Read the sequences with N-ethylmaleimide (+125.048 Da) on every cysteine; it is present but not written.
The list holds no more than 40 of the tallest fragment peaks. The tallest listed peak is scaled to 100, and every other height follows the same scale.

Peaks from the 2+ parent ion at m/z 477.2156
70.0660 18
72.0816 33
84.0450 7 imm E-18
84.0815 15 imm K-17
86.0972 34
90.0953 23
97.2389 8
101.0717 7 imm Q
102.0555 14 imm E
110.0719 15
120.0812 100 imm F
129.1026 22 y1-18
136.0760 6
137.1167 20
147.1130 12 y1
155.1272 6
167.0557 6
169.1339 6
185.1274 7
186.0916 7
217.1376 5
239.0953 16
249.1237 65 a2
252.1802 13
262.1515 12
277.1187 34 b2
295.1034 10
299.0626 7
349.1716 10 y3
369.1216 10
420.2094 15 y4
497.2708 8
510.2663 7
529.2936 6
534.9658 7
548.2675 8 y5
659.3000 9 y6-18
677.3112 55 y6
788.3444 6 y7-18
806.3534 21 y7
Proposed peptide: FEQ(deam)QASDK, 98%
Modified residues: deamidation on Q3 | Precursor error: +3.0 ppm | Order not fixed by the main ion series: S6-D7

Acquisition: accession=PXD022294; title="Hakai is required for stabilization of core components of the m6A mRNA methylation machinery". The material is from Drosophila melanogaster. Experimental condition: strain: S2R+; material: cells; silac mix: Hakai knockdown (heavy) vs lacZ control knockdown (light), forward. Proteolysis: trypsin. MS instrument: Q Exactive Plus | fragmentation: HCD.